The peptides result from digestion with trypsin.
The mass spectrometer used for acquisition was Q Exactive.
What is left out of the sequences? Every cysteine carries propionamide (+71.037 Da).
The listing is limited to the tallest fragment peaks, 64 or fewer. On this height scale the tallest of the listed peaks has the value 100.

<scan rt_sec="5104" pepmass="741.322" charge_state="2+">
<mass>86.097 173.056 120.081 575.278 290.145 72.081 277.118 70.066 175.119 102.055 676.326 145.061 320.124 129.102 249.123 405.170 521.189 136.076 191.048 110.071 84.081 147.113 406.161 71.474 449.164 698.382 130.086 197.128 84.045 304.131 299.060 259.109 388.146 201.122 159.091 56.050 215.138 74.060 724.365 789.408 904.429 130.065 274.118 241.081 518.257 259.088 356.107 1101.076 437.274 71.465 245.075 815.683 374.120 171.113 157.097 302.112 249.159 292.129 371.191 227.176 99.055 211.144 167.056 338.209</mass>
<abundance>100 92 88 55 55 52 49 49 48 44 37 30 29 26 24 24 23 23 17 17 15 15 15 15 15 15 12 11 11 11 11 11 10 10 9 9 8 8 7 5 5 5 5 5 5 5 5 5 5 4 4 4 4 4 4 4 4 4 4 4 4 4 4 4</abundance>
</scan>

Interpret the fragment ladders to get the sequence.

From precursor m/z 741.322 and charge 2+, the neutral mass comes to 1480.629 Da.

Starting from water plus a proton (19.018), the y series reads from the C-terminus:
y1 175.119: +156.101 = R
y2 290.145: +115.026 = D
y3 405.170: +115.025 = D
y4 518.257: +113.087 = L/I
y5 575.278: +57.021 = G
y6 676.326: +101.048 = T
y7 789.408: +113.082 = L/I
y8 904.429: +115.021 = D
What remains between the final y ion and the whole peptide (MH+)? 577.21 = residues left unassigned

From the N-terminus, the b series, with one proton (1.007) as its origin:
b(n) 173.056: +172.049 = a gap, perhaps D + G
b(n) 320.124: +147.068 = F
b(n) 449.164: +129.040 = E

From b 449.164, y 904.429 and the neutral mass: 129.05 = E

Partial sequence: {172.049}FEEDLTGLDDR. Mass does not tell L from I, so L stands for either.

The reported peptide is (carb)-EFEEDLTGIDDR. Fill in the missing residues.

(carb)-E accounts for the 172.049 gap (calc. 172.048).
The whole peptide comes to 1480.632 Da, against 1480.629 measured.

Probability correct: 90%
Ions assigned: 86.10 = imm L/I; 173.06 = b1; 120.08 = imm F; 575.28 = y5; 290.15 = y2; 277.12 = internal FE; 175.12 = y1; 102.06 = imm E; 676.33 = y6; 145.06 = a1; 320.12 = b2; 249.12 = internal FE-CO; 405.17 = y3; 521.19 = internal FEED; 406.16 = internal FEE; 449.16 = b3; 197.13 = internal LT-H2O; 84.05 = imm E-H2O; 259.11 = internal FE-H2O; 388.15 = y3-NH3; 215.14 = internal LT; 74.06 = imm T; 789.41 = y7; 904.43 = y8; 518.26 = y4; 356.11 = internal EED-H2O; 245.08 = internal ED; 374.12 = internal EED; 171.11 = internal GI; 302.11 = b2-H2O; 292.13 = a2